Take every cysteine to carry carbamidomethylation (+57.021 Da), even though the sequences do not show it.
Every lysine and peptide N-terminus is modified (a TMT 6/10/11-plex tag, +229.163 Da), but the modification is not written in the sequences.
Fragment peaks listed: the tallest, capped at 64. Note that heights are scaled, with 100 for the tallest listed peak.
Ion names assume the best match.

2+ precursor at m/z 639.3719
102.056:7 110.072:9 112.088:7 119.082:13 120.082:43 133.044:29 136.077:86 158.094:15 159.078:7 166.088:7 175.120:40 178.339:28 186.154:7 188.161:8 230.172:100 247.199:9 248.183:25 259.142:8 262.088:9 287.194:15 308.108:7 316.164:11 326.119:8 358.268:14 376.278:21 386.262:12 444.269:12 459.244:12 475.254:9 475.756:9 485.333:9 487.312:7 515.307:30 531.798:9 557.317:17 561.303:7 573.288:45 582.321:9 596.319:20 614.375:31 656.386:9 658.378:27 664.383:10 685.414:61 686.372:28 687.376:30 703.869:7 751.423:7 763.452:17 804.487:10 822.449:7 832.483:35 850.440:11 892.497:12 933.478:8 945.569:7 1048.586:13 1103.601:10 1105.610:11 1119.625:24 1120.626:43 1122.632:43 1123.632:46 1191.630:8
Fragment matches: 175.120 y_1 | 664.383 y_6 | 763.452 y_7 | 892.497 y_8 | 287.194 b_1 | 386.262 b_2 | 515.307 b_3 | 614.375 b_4 | 685.414 b_5 | 832.483 b_6 | 945.569 b_7 | 158.094 y_1-NH3 | 259.142 y_2-NH3 | 316.164 y_3-NH3 | 358.268 a_2 | 487.312 a_3 | 804.487 a_6 | 102.056 imm E | 112.088 imm R-NH3 | 120.082 imm F | 230.172 cleaved tag
Possible identities: {"GVEVAFLGTR": 0.99}
PTMs: only the fixed ones | Mass error: -3.9 ppm | Matched intensity: 39% | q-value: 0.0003 | Order not shown by the fragments: G8-T9

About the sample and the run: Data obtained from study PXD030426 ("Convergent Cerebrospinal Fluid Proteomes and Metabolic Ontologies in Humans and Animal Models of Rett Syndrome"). The study covers Homo sapiens and Rattus norvegicus. Protease: trypsin. Instrument used: Orbitrap Fusion Lumos. Fragmentation used: HCD.